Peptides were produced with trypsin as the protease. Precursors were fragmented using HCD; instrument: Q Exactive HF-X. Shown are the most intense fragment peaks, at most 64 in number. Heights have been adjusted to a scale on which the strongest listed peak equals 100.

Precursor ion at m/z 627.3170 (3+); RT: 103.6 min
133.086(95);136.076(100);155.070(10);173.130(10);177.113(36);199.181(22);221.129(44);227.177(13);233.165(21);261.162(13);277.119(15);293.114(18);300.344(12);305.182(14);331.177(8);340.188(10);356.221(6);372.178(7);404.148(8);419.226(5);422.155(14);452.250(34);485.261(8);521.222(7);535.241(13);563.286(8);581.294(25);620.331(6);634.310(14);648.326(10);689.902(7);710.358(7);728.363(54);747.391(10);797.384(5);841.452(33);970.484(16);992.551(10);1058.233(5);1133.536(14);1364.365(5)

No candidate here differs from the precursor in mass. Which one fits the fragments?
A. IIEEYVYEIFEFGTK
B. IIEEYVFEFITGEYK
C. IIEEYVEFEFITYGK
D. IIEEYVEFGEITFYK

(A)
Counting the matched b and y ions gives 12 for A, 6 for B, 6 for C and 6 for D.

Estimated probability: 99%
Ions assigned:
| m/z | ion |
|---|---|
| 136.076 | imm(Y) |
| 199.181 | a2 |
| 227.177 | b2 |
| 233.165 | internal-IF-CO |
| 261.162 | internal-IF |
| 277.119 | internal-FE |
| 293.114 | internal-EY |
| 305.182 | y3 |
| 356.221 | b3 |
| 372.178 | internal-IEE |
| 404.148 | internal-EEY-H2O |
| 422.155 | internal-EEY |
| 452.250 | y4 |
| 485.261 | b4 |
| 521.222 | internal-EEYV |
| 535.241 | internal-IEEY |
| 563.286 | y5-H2O |
| 581.294 | y5 |
| 620.331 | a5 |
| 648.326 | b5 |
| 710.358 | y6-H2O |
| 728.363 | y6 |
| 747.391 | b6 |
| 841.452 | y7 |
| 970.484 | y8 |
| 1133.536 | y9 |